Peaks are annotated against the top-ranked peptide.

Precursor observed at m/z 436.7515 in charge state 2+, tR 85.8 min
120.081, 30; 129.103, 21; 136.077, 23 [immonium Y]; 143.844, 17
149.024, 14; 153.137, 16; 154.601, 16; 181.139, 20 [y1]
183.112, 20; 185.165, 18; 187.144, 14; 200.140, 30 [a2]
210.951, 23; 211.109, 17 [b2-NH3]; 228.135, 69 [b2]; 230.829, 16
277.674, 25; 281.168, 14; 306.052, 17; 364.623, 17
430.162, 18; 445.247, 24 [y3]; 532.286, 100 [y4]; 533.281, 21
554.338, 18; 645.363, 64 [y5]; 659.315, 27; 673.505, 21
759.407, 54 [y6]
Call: LNISYTR(+6.02) (confidence 99%)
PTMs: a heavy SILAC label on R7
Molecular formula: C32[13C]6H63N11O12
Calculated monoisotopic mass: 871.4859 Da
Precursor error: +2.9 ppm
Matched intensity: 51%
Bonds covered: 5 of 6
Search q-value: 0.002
Protein match: Methylcrotonoyl-CoA carboxylase subunit alpha, mitochondrial (MCCC1, Q96RQ3)
Location: 545-551
Taxon: Homo sapiens
Observed mass: 871.488 Da
Residues the ladder does not order: Y5-T6

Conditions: Taxon: Homo sapiens. The sample: strain: MKN-74; material: cells; health: stomach cancer; fraction: fraction 7. Protease: trypsin. Acquired on Q Exactive with HCD.